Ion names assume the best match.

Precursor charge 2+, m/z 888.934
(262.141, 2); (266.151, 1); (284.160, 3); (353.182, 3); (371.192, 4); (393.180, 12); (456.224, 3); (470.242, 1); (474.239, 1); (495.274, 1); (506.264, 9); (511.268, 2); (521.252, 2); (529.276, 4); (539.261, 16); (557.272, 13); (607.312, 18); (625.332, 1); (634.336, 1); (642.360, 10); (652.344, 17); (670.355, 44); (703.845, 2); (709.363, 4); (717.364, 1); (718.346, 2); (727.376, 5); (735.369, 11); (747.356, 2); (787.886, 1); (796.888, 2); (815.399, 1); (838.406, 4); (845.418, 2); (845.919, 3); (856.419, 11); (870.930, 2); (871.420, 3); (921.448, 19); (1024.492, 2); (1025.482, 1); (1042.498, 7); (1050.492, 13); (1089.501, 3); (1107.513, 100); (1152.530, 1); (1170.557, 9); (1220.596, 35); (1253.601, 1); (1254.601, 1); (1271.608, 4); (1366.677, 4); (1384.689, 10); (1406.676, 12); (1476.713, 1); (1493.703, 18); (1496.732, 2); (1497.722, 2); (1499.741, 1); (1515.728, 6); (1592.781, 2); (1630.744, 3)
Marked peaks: 262.141 [y2 +DK], 393.180 [y3 +M], 506.264 [y4 +L], 607.312 [y5 +T], 735.369 [y6 +Q], 921.448 [y7 +W], 1050.492 [y8 +E], 1107.513 [y9 +G], 1220.596 [y10 +I], 1406.676 [y11 +W], 703.845 [y11++], 1493.703 [y12 +S], 747.356 [y12++], 1592.781 [y13 +V], 796.888 [y13++], 845.418 [y14++ +P], 284.160 [b3 +SPV], 371.192 [b4 +S], 557.272 [b5 +W], 670.355 [b6 +I], 727.376 [b7 +G], 856.419 [b8 +E], 1042.498 [b9 +W], 1170.557 [b10 +Q], 1271.608 [b11 +T], 1384.689 [b12 +L], 1515.728 [b13 +M], 1630.744 [b14 +D], 717.364 [y6-H2O], 718.346 [y6-NH3], 1089.501 [y9-H2O], 787.886 [y13-H2O++], 266.151 [b3-H2O], 353.182 [b4-H2O], 539.261 [b5-H2O], 652.344 [b6-H2O], 709.363 [b7-H2O], 838.406 [b8-H2O], 1024.492 [b9-H2O], 1253.601 [b11-H2O], 1366.677 [b12-H2O], 1497.722 [b13-H2O], 529.276 [a5], 642.360 [a6], 470.242 [internal PVSW], 474.239 [internal QTLM], 845.919 [y14++ 13C], 1254.601 [b11-H2O 13C]
Top hit: SPVSWIGEWQTLMDK
ID confidence: confident
Modified residues: none; Precursor neutral mass: 1775.853 Da

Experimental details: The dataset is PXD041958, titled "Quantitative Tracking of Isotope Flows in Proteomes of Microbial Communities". Sample conditions: organism: acid mine drainage microbial community; material: biofilm; time: time point 0; setting: laboratory bioreactor, 40 °C, aerobic. Digestion was done with trypsin. Recorded with CID fragmentation (instrument: LTQ Orbitrap Velos).